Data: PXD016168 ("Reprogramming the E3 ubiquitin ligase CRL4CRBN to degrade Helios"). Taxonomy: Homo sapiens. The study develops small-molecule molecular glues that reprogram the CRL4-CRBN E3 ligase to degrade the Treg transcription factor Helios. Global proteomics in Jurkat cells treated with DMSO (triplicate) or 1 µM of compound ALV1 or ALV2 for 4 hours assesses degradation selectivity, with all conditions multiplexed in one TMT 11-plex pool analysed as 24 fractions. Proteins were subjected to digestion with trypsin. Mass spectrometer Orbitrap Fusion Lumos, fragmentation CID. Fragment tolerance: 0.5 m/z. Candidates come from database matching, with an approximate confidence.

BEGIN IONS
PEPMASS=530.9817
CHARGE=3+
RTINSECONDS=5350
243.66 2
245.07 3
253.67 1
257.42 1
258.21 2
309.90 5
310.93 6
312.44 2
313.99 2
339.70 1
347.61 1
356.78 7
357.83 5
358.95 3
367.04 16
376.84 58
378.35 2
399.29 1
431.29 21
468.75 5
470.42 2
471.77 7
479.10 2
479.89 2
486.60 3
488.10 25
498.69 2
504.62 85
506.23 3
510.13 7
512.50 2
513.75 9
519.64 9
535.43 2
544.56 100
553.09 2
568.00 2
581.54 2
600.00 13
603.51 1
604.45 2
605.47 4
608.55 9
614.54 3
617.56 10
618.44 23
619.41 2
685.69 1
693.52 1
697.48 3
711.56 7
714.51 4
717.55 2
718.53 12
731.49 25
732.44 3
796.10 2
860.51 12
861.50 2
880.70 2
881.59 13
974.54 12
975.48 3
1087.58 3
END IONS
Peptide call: (tmt)-GALM(ox)LENLQK(tmt) (99%)
Chemical formula: C64[13C]8H125N15[15N]2O20S | Calculated monoisotopic mass: 1589.9217 Da | Explained intensity: 53% | Cleavages seen: 3 of 9 | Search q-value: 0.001 | Protein: Apoptotic chromatin condensation inducer in the nucleus (ACIN1, Q9UKV3) | Location: 104-113
Annotation:
544.56 b8(2+)
504.62 y2
488.10 b7(2+)
731.49 y4 or b5
618.44 b4
860.51 y5 or b6
974.54 b7
617.56 y3 or y8(2+)
608.55 b9(2+) or y8-H2O(2+)
714.51 y4-NH3
975.48 b7 iso1
1087.58 b8
619.41 b4 iso1